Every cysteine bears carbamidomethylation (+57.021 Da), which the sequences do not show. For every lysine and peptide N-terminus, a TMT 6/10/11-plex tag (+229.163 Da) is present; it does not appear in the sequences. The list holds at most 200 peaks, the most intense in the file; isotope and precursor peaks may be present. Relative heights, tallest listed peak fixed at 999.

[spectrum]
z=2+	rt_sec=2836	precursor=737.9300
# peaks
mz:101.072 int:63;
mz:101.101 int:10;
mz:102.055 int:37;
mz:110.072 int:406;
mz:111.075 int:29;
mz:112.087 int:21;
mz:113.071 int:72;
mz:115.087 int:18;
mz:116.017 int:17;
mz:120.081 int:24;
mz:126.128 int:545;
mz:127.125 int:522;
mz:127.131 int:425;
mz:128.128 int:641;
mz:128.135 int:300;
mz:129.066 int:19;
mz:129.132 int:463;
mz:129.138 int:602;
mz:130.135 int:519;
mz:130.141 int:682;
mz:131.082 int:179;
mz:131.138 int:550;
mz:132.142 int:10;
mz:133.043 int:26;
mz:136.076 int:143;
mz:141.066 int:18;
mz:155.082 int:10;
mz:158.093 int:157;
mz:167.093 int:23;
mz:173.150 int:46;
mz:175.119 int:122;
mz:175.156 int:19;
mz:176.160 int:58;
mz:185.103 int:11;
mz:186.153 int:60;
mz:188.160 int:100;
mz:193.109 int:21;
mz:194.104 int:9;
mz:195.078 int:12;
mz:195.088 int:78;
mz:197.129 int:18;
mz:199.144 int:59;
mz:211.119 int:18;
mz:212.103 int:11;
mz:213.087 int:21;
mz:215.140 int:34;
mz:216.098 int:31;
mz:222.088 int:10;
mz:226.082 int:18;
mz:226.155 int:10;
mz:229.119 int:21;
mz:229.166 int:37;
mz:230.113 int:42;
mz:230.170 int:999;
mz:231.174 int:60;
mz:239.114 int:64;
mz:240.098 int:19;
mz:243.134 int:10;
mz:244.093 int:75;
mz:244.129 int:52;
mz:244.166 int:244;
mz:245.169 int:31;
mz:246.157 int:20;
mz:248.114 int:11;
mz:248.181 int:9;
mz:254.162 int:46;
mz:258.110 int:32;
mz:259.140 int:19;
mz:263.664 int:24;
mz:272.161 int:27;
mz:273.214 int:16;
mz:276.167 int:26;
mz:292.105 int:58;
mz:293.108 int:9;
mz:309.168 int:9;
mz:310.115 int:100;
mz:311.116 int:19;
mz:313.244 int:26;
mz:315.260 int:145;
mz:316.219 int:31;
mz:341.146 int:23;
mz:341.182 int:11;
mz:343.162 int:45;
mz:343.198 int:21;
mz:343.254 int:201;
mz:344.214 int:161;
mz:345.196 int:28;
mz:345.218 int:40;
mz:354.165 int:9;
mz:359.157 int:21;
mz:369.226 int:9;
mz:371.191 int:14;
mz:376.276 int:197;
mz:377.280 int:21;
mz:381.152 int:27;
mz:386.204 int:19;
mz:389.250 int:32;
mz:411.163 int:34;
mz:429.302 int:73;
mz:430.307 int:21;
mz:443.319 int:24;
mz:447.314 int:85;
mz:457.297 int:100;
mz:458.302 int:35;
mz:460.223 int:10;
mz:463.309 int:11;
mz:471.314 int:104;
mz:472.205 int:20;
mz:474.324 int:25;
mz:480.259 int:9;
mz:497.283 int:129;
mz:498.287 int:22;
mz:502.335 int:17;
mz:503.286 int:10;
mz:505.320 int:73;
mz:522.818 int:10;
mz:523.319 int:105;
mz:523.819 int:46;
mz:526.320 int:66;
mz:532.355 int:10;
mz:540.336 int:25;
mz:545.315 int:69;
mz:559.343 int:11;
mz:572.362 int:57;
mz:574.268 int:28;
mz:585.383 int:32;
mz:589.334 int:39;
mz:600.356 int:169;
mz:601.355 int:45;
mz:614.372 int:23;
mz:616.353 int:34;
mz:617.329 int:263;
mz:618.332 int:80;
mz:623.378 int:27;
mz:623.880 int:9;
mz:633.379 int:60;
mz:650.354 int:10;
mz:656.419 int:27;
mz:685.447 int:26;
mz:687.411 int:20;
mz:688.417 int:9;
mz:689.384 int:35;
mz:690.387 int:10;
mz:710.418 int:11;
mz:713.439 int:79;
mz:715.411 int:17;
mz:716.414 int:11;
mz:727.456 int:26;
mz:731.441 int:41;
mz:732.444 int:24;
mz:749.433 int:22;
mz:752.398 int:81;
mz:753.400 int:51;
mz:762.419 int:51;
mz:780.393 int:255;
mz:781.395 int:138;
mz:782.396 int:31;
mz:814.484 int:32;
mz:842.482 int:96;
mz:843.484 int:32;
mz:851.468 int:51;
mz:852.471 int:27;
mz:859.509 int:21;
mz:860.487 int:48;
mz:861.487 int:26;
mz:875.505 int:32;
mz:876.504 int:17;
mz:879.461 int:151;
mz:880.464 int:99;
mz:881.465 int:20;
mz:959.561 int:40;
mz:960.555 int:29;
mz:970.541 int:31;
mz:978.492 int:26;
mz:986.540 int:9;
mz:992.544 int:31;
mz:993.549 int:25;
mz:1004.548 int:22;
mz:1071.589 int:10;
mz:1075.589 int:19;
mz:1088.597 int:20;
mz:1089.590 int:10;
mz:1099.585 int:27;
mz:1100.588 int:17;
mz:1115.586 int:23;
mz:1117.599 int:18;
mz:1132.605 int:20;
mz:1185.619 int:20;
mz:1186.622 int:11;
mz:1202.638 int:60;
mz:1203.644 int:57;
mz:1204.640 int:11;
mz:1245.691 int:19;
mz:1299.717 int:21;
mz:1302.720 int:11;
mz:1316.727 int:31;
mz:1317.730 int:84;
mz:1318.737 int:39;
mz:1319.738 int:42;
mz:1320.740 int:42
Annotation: 376.276 y1 +K, 505.320 y2 +E, 633.379 y3 +Q, 762.419 y4 +E, 875.505 y5 +L, 1004.548 y6 +E, 1132.605 y7 +Q, 343.254 b1 +L, 471.314 b2 +Q, 600.356 b3 +E, 713.439 b4 +L, 842.482 b5 +E, 970.541 b6 +Q, 1099.585 b7 +E, 616.353 y3-NH3, 986.540 y6-H2O, 1115.586 y7-NH3, 315.260 a1, 443.319 a2, 572.362 a3, 685.447 a4, 814.484 a5, 1071.589 a7, 101.072 Q immonium, 102.055 E immonium, 230.170 intact tag, 126.128 reporter, 127.125 reporter, 127.131 reporter, 128.128 reporter, 128.135 reporter, 129.132 reporter, 129.138 reporter, 130.135 reporter, 130.141 reporter, 131.138 reporter, 132.142 reporter iso1, 231.174 intact tag iso1, 377.280 y1 iso1, 601.355 b3 iso1, 843.484 b5 iso1, 876.504 y5 iso1, 1100.588 b7 iso1
Sequence: LQELEQEK (0.99)
Modified residues: only the fixed ones
Formula: C59[13C]8H113N13[15N]2O21
Calculated mass: 1473.8445 Da
Precursor error: +0.7 ppm
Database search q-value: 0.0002
Order taken from the database: none
Likely co-fragmented peptide: LLEAAAQSSK, 2+, precursor 738.45. Ions: 463.309 y2, 585.383 b3, 656.419 b4, 727.456 b5, 749.433 y5

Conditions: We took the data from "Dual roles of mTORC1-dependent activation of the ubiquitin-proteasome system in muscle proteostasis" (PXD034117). Sample source (organism): Mus musculus. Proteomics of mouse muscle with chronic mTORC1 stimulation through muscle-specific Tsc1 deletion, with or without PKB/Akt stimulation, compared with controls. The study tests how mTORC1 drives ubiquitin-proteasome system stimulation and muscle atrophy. Sample conditions: material: skeletal muscle. The digestion used trypsin. Instrument for these spectra: Q Exactive HF.